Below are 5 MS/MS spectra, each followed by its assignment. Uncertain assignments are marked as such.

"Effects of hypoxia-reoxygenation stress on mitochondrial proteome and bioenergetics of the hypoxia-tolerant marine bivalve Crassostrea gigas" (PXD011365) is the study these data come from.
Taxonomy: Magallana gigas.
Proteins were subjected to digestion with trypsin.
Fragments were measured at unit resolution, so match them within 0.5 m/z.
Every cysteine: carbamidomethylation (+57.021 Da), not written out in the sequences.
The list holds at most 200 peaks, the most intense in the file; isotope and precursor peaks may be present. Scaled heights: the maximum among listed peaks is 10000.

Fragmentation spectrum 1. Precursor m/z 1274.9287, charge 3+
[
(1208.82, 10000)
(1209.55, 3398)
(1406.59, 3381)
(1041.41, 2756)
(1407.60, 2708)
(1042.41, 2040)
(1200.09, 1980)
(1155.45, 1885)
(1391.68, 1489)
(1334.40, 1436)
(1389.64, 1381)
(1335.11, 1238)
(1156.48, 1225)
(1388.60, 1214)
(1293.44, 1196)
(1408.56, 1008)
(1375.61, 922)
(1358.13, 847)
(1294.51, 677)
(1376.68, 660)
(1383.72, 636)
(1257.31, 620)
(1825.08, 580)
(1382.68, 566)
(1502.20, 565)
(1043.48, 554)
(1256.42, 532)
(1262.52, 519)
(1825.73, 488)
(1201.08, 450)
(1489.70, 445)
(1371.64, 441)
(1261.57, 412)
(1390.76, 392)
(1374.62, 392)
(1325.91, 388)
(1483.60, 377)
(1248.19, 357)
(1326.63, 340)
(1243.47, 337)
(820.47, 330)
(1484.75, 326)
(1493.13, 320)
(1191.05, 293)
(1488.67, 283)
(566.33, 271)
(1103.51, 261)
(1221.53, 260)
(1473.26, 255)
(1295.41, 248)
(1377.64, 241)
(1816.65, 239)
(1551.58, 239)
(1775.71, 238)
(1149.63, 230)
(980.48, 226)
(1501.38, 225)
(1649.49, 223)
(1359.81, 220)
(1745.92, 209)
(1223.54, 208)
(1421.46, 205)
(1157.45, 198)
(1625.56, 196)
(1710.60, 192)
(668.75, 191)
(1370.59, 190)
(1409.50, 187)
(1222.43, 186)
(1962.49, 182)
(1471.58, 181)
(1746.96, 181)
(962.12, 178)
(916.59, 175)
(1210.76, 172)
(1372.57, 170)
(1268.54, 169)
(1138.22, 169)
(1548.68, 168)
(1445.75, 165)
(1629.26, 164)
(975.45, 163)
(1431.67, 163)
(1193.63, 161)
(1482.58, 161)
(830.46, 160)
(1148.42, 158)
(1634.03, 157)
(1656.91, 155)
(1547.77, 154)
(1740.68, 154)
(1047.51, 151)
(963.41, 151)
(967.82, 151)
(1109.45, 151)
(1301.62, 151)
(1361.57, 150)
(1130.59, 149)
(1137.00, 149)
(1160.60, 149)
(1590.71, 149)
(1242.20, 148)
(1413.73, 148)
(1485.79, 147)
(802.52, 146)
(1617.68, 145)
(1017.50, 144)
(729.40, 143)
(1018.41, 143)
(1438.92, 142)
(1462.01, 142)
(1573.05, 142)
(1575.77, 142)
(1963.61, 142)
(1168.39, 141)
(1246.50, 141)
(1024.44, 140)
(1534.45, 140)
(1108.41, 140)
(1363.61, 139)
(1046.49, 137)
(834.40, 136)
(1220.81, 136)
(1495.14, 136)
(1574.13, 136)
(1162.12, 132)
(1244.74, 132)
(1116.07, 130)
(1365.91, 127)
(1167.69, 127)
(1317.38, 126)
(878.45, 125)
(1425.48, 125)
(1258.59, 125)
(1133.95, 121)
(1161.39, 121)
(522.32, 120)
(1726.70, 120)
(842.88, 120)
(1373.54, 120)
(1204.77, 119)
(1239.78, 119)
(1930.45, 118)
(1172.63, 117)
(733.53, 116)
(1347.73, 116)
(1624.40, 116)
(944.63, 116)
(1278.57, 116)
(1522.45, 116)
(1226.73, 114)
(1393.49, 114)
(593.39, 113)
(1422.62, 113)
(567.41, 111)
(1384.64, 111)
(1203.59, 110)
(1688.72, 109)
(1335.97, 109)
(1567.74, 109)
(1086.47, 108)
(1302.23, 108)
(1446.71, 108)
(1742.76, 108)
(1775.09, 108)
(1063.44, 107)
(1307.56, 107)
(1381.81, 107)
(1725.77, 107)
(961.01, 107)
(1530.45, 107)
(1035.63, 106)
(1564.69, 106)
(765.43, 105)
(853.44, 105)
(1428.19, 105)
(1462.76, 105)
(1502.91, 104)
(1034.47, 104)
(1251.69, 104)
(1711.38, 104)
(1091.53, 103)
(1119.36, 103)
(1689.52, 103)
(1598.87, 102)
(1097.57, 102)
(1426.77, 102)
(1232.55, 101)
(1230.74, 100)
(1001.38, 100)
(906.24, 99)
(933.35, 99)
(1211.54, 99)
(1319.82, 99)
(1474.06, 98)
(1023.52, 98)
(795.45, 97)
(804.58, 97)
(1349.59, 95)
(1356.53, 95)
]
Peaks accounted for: 566.33 (y4), 1041.41 (y8), 1155.45 (y9 +N), 1383.72 (y11 +N(+0.98)L), 1103.51 (y18^2), 1208.82 (y20^2 +PN), 1358.13 (y23^2 +NAL), 1502.20 (y25^2 +CQ), 1551.58 (y26^2 +V), 820.47 (b7), 980.48 (b8 +C), 1293.44 (b11 +QNA), 1406.59 (b12 +L), 1334.40 (b23^2), 1391.68 (b24^2 +N), 1200.09 (y20-H2O^2), 1493.13 (y25-H2O^2), 1388.60 (b12-H2O), 1389.64 (b12-NH3), 1382.68 (b24-H2O^2), 567.41 (y4 iso1), 1042.41 (y8 iso1), 1156.48 (y9 iso1), 1294.51 (b11 iso1), 1384.64 (y11 iso1), 1390.76 (b12-NH3 iso1), 1407.60 (b12 iso1)
Best match: ETITEFVCQNALPNQSTYELTN(+0.98)LNPNTYYEVR [30%]; else ETITEFVCQNALPNQ(+0.98)STYELTNLNPNTYYEVR [20%]; else ETITEFVCQNALPN(+0.98)QSTYELTNLNPNTYYEVR [15%]; else ETITEFVCQN(+0.98)ALPNQSTYELTNLNPNTYYEVR [10%]; else another sequence or form [25%]
Neutral mass: 3821.764 Da

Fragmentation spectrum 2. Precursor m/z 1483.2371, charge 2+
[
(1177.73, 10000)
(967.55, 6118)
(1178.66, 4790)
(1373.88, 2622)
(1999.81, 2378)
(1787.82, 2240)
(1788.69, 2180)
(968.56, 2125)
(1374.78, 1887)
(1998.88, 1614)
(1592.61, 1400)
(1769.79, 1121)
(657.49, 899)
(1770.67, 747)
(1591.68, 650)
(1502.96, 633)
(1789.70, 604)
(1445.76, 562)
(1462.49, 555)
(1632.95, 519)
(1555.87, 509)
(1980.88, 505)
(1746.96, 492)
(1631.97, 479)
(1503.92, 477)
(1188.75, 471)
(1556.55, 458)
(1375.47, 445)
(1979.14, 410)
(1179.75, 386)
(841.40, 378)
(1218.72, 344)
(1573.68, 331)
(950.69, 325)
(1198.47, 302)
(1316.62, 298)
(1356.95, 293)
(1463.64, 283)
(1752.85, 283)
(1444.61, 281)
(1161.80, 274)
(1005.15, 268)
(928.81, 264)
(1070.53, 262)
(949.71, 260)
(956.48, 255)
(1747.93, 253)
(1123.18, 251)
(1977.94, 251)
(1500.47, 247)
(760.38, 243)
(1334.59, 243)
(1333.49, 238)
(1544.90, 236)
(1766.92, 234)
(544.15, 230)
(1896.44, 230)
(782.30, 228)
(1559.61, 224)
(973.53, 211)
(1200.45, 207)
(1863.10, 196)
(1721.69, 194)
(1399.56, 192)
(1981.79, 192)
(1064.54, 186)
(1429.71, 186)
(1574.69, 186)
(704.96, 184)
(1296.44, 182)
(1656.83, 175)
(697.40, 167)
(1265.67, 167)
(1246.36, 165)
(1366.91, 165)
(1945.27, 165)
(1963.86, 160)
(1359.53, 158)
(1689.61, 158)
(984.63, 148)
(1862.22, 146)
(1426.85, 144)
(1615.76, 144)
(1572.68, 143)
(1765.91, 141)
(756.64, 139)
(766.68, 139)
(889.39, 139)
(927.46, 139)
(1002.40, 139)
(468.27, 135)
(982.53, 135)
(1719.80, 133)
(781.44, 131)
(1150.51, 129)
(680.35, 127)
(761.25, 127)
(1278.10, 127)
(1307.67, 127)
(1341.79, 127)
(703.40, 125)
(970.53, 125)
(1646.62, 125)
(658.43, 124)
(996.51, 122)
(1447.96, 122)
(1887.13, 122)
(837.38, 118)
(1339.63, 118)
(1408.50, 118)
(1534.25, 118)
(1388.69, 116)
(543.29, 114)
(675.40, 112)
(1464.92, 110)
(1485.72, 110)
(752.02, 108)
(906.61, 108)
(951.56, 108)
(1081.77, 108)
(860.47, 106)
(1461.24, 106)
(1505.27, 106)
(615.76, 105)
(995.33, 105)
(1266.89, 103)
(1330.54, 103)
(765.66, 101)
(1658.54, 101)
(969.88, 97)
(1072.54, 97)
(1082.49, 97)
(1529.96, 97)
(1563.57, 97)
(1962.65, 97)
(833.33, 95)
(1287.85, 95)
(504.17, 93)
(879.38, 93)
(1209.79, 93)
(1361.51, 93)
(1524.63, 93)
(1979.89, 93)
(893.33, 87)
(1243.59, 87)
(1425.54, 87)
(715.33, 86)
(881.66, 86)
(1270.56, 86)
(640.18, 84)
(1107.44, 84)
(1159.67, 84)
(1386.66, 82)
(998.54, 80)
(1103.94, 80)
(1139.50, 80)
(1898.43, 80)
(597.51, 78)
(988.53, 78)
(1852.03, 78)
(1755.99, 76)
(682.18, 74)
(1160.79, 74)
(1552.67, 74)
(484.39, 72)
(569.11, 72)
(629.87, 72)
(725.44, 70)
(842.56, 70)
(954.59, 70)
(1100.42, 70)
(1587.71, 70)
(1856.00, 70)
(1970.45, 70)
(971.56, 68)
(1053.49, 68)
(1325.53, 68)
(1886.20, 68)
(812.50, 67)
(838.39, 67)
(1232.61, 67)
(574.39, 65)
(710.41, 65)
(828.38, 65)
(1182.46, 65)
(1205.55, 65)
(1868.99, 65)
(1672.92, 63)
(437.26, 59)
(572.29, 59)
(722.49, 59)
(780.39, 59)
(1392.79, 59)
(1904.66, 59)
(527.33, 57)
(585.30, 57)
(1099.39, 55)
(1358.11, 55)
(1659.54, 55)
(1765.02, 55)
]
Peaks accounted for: 657.49 (y6), 968.56 (y9 +PN(+0.98)V), 1977.94 (y18), 1188.75 (y22^2), 760.38 (b7), 1333.49 (b12), 1462.49 (b13 +E), 1591.68 (b14 +E), 1787.82 (b16 +PV), 950.69 (y9-H2O), 1161.80 (y11-NH3), 841.40 (b8-H2O), 1200.45 (b11-H2O), 1444.61 (b13-H2O), 1573.68 (b14-H2O), 1769.79 (b16-H2O), 1980.88 (b18-NH3), 658.43 (y6 iso1), 761.25 (b7 iso1), 842.56 (b8-H2O iso1), 1334.59 (b12 iso1), 1463.64 (b13 iso1), 1574.69 (b14-H2O iso1), 1770.67 (b16-H2O iso1), 1788.69 (b16 iso1), 1981.79 (b18-NH3 iso1)
Best match: TMLEDLGVEDDDEEPVPLPN(+0.98)VNAAILR [50%]; else TMLEDLGVEDDDEEPVPLPNVNAAILR selected as M+1 [40%]
Neutral mass: 2964.460 Da

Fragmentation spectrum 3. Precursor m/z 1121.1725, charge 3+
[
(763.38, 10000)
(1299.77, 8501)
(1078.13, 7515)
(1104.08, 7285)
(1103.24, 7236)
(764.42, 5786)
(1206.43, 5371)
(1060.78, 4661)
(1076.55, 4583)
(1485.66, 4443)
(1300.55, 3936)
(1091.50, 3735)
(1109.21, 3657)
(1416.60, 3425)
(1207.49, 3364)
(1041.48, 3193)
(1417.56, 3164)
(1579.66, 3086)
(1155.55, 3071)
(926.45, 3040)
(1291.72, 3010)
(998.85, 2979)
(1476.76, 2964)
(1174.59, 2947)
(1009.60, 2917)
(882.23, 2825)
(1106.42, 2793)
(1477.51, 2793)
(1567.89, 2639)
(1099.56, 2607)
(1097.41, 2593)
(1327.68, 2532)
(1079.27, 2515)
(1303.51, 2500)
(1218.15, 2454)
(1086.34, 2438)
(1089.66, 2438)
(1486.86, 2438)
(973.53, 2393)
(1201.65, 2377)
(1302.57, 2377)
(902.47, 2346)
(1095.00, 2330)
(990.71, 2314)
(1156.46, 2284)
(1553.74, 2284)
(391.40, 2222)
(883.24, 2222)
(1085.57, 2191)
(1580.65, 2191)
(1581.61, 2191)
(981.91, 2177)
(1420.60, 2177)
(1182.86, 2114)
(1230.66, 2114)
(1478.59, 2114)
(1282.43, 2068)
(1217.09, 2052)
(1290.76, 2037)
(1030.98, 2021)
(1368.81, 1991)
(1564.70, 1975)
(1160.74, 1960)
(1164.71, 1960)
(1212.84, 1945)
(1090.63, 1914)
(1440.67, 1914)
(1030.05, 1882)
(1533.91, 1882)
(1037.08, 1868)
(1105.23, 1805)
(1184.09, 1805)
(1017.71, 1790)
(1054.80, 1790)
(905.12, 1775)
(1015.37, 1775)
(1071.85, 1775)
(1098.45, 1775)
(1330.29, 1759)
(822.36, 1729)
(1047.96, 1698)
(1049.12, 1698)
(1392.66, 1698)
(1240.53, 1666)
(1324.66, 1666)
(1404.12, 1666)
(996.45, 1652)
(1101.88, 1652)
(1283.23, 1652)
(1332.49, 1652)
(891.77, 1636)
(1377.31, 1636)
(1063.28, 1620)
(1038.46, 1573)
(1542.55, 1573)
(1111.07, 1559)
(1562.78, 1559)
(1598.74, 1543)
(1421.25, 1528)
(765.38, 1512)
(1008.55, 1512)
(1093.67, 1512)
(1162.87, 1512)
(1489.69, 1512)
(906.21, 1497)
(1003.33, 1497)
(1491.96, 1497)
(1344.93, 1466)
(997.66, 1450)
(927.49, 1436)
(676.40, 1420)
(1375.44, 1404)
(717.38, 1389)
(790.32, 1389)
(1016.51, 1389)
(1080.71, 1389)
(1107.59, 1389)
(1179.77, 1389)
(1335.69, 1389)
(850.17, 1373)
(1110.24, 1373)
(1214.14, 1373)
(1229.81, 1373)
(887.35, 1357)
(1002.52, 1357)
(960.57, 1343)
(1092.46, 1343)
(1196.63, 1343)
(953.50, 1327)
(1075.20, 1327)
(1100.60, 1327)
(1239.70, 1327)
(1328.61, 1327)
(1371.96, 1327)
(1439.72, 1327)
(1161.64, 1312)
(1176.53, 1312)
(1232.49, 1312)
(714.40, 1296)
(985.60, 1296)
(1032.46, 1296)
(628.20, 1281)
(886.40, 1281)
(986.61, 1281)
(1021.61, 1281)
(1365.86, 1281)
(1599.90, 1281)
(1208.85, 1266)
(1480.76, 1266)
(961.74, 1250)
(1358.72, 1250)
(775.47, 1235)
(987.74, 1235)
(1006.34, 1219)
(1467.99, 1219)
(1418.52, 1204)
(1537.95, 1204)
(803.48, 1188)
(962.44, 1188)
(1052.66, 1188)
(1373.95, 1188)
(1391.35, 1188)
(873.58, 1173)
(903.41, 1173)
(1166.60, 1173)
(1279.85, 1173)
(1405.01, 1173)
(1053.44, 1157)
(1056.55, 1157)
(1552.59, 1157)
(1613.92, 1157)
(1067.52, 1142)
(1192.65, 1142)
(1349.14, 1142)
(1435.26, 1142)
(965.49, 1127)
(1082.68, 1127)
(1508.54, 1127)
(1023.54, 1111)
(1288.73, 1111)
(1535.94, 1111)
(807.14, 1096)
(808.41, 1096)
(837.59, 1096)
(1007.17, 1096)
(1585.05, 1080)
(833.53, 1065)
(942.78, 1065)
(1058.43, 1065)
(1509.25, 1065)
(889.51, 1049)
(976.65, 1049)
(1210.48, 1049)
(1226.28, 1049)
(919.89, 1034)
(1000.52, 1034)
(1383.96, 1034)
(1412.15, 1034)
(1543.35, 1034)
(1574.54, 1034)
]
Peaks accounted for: 763.38 (y7), 926.45 (y8 +Y), 1041.48 (y9 +D), 1155.55 (y10 +N), 1302.57 (y11 +F), 1416.60 (y12 +N), 1579.66 (y13 +Y), 1078.13 (y18^2), 1091.50 (b10), 1206.43 (b11 +D), 1303.51 (b12 +P), 1103.24 (b19^2), 1160.74 (b20^2 +N), 1218.15 (b21^2 +D), 1299.77 (b22^2 +Y), 1485.66 (b26^2), 764.42 (y7 iso1), 927.49 (y8 iso1), 1092.46 (b10 iso1), 1156.46 (y10 iso1), 1207.49 (b11 iso1), 1417.56 (y12 iso1), 1580.65 (y13 iso1)
Best match: VKFDANGDIMDPTYDVYNFNDYPGSMPFK selected as M+1 [95%]
Backbone bonds with an ion: 11 of 28
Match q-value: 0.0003
Neutral mass: 3360.496 Da (M+1 peak)

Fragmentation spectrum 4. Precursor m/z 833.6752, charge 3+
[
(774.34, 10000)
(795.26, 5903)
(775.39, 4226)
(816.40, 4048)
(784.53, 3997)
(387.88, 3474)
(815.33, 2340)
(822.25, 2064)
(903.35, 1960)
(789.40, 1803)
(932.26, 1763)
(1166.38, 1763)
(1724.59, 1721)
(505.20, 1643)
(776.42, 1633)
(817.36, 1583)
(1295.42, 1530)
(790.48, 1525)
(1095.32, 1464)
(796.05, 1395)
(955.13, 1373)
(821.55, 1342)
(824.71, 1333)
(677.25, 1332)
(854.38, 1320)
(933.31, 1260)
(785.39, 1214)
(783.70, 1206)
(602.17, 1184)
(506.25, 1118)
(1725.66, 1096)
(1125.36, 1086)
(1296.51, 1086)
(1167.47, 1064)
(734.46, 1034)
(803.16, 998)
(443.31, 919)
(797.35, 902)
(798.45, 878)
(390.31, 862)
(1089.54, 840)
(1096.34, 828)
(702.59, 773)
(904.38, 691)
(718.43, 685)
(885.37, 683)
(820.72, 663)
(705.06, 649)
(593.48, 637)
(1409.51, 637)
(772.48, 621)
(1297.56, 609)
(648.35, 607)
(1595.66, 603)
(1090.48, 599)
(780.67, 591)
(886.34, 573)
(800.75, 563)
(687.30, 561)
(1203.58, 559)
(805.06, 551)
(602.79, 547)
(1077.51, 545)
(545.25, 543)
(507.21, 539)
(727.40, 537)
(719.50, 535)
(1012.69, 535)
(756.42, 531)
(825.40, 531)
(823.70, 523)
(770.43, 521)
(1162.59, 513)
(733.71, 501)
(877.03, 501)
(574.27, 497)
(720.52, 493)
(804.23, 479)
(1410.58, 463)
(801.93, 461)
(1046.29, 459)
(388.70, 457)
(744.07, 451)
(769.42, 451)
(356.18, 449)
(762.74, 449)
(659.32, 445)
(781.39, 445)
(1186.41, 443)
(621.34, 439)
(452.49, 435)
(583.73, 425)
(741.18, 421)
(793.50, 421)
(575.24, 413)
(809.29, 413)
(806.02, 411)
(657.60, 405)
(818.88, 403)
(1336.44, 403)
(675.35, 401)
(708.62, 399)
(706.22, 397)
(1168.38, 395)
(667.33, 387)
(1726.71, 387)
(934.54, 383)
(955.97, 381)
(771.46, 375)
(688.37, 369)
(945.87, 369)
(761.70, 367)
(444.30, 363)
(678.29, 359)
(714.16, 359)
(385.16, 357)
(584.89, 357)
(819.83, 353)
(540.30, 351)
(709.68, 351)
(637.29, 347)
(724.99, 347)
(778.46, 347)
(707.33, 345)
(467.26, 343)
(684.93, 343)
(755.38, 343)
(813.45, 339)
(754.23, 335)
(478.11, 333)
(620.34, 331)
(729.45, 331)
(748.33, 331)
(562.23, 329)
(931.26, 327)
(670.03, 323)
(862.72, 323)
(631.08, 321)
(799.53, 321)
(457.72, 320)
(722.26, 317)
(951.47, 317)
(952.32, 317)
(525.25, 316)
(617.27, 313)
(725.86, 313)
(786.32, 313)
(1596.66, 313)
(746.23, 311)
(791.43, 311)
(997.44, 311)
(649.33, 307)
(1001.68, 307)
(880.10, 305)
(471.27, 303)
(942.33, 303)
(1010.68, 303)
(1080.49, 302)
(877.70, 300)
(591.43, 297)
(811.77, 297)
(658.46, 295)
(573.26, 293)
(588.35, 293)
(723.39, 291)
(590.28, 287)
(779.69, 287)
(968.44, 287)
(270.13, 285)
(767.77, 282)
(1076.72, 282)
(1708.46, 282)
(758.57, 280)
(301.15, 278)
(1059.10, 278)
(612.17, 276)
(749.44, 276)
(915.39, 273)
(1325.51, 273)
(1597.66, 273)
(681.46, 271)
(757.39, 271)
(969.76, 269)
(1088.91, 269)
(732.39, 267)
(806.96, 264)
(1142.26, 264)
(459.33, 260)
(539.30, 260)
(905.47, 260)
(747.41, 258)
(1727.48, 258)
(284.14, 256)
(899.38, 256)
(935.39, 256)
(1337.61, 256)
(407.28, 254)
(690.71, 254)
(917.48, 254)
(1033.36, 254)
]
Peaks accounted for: 390.31 (y3 +KSR), 505.20 (y4 +D), 677.25 (y6 +GD), 774.34 (y7 +P), 387.88 (y7^2), 903.35 (y8 +E), 1089.54 (y10 +GE), 602.17 (y11^2 +N), 783.70 (y14^2 +YAE), 955.13 (y17^2 +RGE), 795.26 (y21^3), 746.23 (b6), 803.16 (b7 +G), 932.26 (b8 +E), 1095.32 (b9 +Y), 1166.38 (b10 +A), 1295.42 (b11 +E), 1409.51 (b12 +N), 1724.59 (b15 +GEE), 885.37 (y8-H2O), 678.29 (y6 iso1), 775.39 (y7 iso1), 804.23 (b7 iso1), 904.38 (y8 iso1), 933.31 (b8 iso1), 1090.48 (y10 iso1), 1096.34 (b9 iso1), 1167.47 (b10 iso1), 1296.51 (b11 iso1), 1410.58 (b12 iso1), 1725.66 (b15 iso1)
Best match: DTEEDRGEYAENGEEPGDDKSR selected as M+1 [80%]; else DTEEDRGEYAEN(+0.98)GEEPGDDKSR [10%]
Neutral mass: 2498.004 Da (M+1 peak)

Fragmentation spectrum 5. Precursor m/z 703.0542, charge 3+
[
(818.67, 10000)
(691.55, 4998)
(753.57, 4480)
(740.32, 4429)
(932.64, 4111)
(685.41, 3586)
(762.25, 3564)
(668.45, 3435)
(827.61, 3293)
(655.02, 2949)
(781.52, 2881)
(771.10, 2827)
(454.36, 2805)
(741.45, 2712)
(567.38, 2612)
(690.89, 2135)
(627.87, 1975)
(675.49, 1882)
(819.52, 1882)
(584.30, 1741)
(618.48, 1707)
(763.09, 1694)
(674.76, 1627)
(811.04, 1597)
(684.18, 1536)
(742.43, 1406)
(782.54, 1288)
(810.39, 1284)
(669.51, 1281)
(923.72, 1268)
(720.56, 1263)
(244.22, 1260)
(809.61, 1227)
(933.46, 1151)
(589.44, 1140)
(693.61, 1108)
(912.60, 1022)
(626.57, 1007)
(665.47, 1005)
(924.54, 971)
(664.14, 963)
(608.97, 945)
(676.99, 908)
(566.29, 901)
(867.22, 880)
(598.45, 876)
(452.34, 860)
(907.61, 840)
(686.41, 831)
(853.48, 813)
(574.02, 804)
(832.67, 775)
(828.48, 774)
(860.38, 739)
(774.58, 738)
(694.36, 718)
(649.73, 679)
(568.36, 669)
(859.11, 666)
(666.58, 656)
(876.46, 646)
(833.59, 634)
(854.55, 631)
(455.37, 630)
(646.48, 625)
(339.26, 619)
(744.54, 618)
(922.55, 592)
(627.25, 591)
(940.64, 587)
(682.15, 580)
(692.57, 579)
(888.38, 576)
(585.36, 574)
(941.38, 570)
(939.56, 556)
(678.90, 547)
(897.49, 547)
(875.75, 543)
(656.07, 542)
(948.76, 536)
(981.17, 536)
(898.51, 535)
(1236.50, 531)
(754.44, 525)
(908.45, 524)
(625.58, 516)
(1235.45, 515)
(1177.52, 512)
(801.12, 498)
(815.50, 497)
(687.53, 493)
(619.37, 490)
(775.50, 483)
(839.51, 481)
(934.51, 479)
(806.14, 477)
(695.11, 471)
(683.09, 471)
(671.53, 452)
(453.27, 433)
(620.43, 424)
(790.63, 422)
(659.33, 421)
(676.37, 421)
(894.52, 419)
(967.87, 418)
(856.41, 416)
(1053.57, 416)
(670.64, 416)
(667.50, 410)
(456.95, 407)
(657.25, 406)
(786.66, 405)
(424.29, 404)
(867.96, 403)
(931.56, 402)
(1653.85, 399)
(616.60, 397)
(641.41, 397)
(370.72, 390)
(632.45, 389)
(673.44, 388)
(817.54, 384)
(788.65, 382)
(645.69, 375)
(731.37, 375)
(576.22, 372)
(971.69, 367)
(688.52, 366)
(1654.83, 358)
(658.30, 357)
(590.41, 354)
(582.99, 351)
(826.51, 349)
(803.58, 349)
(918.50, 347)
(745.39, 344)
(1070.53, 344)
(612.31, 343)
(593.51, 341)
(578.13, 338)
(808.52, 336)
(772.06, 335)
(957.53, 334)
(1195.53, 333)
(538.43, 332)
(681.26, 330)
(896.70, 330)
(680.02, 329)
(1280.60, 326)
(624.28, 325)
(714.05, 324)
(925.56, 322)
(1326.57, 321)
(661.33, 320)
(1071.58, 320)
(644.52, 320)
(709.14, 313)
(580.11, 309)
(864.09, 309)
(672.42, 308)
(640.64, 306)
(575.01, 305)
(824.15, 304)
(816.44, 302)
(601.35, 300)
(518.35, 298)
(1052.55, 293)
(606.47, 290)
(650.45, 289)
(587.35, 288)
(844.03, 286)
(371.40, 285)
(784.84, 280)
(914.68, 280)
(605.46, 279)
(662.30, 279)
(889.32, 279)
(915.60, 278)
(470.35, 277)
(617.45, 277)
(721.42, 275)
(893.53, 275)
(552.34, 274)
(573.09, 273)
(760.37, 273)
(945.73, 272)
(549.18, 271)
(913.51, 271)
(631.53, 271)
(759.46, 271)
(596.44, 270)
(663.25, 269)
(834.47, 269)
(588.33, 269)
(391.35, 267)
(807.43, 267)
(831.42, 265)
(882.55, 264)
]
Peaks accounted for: 244.22 (y2 +PK), 454.36 (y4 +PI), 567.38 (y5 +I), 668.45 (y6 +T), 781.52 (y7 +L), 912.60 (y8 +M), 1070.53 (y10 +GT), 470.35 (b4), 584.30 (b5 +N), 681.26 (b6 +P), 922.55 (b8 +QI), 1195.53 (b11 +N(+0.98)GT), 598.45 (b11^2), 1326.57 (b12 +M), 664.14 (b12^2), 720.56 (b13^2 +L), 771.10 (b14^2 +T), 1653.85 (b15 +I), 827.61 (b15^2), 932.64 (b17^2 +PI), 753.57 (y14-H2O^2), 452.34 (b4-H2O), 566.29 (b5-H2O), 589.44 (b11-H2O^2), 655.02 (b12-H2O^2), 818.67 (b15-H2O^2), 923.72 (b17-H2O^2), 762.25 (y14^2 or b14-H2O^2), 867.22 (y16-H2O^2 or b16-H2O^2), 455.37 (y4 iso1), 568.36 (y5 iso1), 585.36 (b5 iso1), 669.51 (y6 iso1), 782.54 (y7 iso1), 913.51 (y8 iso1), 1654.83 (b15 iso1)
Best match: ELNLNPQIN(+0.98)GTMLTIPIPK [85%]; else ELNLNPQ(+0.98)INGTMLTIPIPK [10%]
Backbone bonds with an ion: 11 of 18
Neutral mass: 2106.141 Da